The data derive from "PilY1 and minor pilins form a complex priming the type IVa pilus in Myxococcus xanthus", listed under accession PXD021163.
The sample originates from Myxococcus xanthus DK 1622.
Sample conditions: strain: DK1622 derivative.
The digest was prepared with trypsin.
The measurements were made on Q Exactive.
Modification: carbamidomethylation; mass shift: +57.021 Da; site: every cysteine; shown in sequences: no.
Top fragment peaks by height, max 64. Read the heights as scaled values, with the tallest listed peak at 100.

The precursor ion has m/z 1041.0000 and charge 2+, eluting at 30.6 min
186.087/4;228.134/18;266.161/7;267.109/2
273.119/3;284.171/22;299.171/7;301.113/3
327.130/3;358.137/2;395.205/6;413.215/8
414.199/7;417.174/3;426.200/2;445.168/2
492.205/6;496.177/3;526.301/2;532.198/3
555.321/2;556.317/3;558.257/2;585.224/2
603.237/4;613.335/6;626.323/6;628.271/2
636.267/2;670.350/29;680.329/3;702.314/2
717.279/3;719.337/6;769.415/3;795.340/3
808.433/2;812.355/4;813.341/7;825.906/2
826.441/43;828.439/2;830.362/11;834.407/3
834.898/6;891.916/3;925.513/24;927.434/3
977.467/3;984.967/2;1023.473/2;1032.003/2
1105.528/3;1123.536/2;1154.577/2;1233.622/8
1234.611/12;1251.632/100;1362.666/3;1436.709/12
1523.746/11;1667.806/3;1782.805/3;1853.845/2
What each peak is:
mz,ion
284.171,y2
413.215,y3
526.301,y4
613.335,y5
670.350,y6
769.415,y7
826.441,y8
925.513,y9
1154.577,y11
1251.632,y12
626.323,y12++
1436.709,y14
1523.746,y15
1667.806,y17
834.407,y17++
1782.805,y18
891.916,y18++
1853.845,y19
228.134,b2
299.171,b3
414.199,b4
558.257,b6
702.314,b8
830.362,b9
927.434,b10
266.161,y2-H2O
395.205,y3-H2O
808.433,y8-H2O
1233.622,y12-H2O
1234.611,y12-NH3
1362.666,y13-NH3
812.355,b9-H2O
813.341,b9-NH3
1032.003,precursor-H2O++
186.087,NA internal
267.109,EH internal
273.119,SGQ internal
301.113,NAD internal
327.130,PND internal
358.137,NADG internal
426.200,PNDV internal
Interpretation: INADGSSGQPNDVGVGSIEHK (near certain, 99%)
Elemental formula: C85H137N27O34; Explained intensity: 85%; Backbone bonds with an ion: 16 of 20; Protein: Acyl-CoA dehydrogenase (MXAN_4671, Q1D3D6); Location: 240-260; Neutral mass: 2079.985 Da; Stretches of unproven order: I1-N2, G5-S6, N11-D12, H20-K21